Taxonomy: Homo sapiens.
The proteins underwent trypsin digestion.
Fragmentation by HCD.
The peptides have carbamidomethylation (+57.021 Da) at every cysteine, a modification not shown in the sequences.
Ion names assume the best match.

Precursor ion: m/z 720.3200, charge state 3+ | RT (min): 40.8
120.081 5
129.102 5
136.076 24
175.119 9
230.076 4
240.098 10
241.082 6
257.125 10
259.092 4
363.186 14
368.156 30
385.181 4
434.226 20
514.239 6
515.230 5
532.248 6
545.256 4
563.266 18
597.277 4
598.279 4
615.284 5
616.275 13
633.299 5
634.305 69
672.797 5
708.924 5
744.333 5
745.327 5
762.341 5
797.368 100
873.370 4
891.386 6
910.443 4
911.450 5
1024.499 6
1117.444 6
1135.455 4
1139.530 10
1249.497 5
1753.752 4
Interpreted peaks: 363.186 (y3) | 434.226 (y4) | 563.266 (y5) | 634.305 (y6) | 797.368 (y7) | 910.443 (y8) | 1024.499 (y9) | 1139.530 (y10) | 257.125 (b2) | 385.181 (b3) | 532.248 (b4) | 633.299 (b5) | 762.341 (b6) | 891.386 (b7) | 1135.455 (b9) | 1249.497 (b10) | 129.102 (y1-H2O) | 545.256 (y5-H2O) | 240.098 (b2-NH3) | 368.156 (b3-NH3) | 514.239 (b4-H2O) | 515.230 (b4-NH3) | 615.284 (b5-H2O) | 616.275 (b5-NH3) | 744.333 (b6-H2O) | 745.327 (b6-NH3) | 873.370 (b7-H2O) | 1117.444 (b9-H2O) | 230.076 (internal-DN) | 241.082 (internal-EE-H2O) | 259.092 (internal-EE) | 120.081 (imm(F)) | 136.076 (imm(Y)) | 911.450 (y8 13C)
First choice: QQQFTEEEDNLYAEASEK
Match probability: 99%
Modified residues: none | Formula: C91H135N23O38 | Calculated mass: 2157.9338 Da | Mass error: +2.0 ppm | Intensity explained: 93% | Bonds covered: 14 of 17 | From protein: Centrosome-associated protein 350 (CEP350, Q5VT06) | Protein positions: 2697-2714 | Species: Homo sapiens | Order not shown by the fragments: S16-K18